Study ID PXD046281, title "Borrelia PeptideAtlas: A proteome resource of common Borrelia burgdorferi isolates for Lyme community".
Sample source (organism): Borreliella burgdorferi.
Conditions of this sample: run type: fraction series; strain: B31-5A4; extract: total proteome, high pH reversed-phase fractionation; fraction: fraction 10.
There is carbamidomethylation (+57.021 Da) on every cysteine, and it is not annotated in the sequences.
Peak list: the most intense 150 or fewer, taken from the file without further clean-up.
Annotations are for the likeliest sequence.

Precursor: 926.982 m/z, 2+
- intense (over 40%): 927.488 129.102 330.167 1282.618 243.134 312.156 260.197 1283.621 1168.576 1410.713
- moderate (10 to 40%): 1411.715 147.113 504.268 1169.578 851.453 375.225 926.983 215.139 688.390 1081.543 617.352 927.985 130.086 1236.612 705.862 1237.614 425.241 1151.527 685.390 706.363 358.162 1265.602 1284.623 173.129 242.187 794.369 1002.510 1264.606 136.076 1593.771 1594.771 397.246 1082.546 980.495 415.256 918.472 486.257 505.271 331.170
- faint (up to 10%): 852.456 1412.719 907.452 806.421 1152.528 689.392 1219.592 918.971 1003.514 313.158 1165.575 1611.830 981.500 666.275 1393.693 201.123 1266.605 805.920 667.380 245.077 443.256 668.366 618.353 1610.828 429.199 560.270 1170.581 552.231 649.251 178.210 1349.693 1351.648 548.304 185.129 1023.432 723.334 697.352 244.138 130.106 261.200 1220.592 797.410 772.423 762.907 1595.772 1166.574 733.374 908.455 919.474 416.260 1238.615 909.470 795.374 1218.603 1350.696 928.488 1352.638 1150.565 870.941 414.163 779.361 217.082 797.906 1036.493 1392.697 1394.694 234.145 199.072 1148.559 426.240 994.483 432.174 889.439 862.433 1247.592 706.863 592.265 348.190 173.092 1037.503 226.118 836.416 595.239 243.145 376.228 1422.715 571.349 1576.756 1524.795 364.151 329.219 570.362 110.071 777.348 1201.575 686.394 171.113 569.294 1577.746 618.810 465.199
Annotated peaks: y1 +K at 147.113, y2 +L at 260.197, y3 +N[Deamidated] at 375.225, y4 +E at 504.268, y5 +I at 617.352, y6 +A at 688.390, y7 +Y at 851.453, y8 +E at 980.495, y9 +T at 1081.543, y10 +S at 1168.576, y11 +N at 1282.618, y12 +K at 1410.713, y12²⁺ at 705.862, y14 +SI at 1610.828, y14²⁺ at 805.920, b2 +LE at 243.134, b3 +S at 330.167, b4 +I at 443.256, b5 +K at 571.349, b6 +N at 685.390, b7 +S at 772.423, b9 +TE at 1002.510, b10 +Y at 1165.575, b11 +A at 1236.612, b11²⁺ at 618.810, b12 +I at 1349.693, b14 +EN[Deamidated] at 1593.771, y1-H2O at 129.102, y1-NH3 at 130.086, y2-H2O at 242.187, y4-H2O at 486.257, y10-H2O at 1150.565, y11-H2O at 1264.606, y11-NH3 at 1265.602, y12-H2O at 1392.697, y12-NH3 at 1393.693, y12-NH3²⁺ at 697.352, b3-H2O at 312.156, b4-H2O at 425.241, b6-H2O at 667.380, b6-NH3 at 668.366, b10-NH3 at 1148.559, b11-H2O at 1218.603, b11-NH3 at 1219.592, a2 at 215.139, a4 at 415.256, parent-NH3²⁺ at 918.472, parent²⁺ at 926.983, internal SI-CO at 173.129, internal AI at 185.129, internal ES-H2O at 199.072, internal SI at 201.123, internal ES at 217.082, internal KN at 243.145, internal EN[Deamidated] at 245.077, internal SIK at 329.219, internal YAI at 348.190, internal IEN[Deamidated] at 358.162, internal EYA at 364.151, internal AIEN[Deamidated] at 429.199, internal NSTE at 432.174, internal TEYA at 465.199, imm(Y) at 136.076, y1-H2O M+1 at 130.106, b2 M+1 at 244.138, y2 M+1 at 261.200, b3-H2O M+1 at 313.158, b3 M+1 at 331.170, y3 M+1 at 376.228, a4 M+1 at 416.260, b4-H2O M+1 at 426.240, y4 M+1 at 505.271, y5 M+1 at 618.353, b6 M+1 at 686.394, y6 M+1 at 689.392, y12²⁺ M+1 at 706.363, y12²⁺ M+2 at 706.863, y14²⁺ M+1 at 806.421, y7 M+1 at 852.456, parent-NH3²⁺ M+1 at 918.971, parent-NH3²⁺ M+2 at 919.474, y8 M+1 at 981.500, b9 M+1 at 1003.514, y9 M+1 at 1082.546, b10 M+1 at 1166.574, y10 M+1 at 1169.578, y10 M+2 at 1170.581, b11-NH3 M+1 at 1220.592, b11 M+1 at 1237.614, b11 M+2 at 1238.615, y11-NH3 M+1 at 1266.605, y11 M+1 at 1283.621, y11 M+2 at 1284.623, b12 M+1 at 1350.696, y12-NH3 M+1 at 1394.694, y12 M+1 at 1411.715, y12 M+2 at 1412.719, b14 M+1 at 1594.771, b14 M+2 at 1595.772, y14 M+1 at 1611.830
Peptide matches:
1. LESIKNSTEYAIEN[Deamidated]LK (0.99)
Mods: deamidation on N14 | Chemical formula: C81H133N19O30 | Matched intensity: 81% | Backbone bonds with an ion: 14 of 15 | Precursor neutral mass: 1851.949 Da | Residues the ladder does not order: L1-E2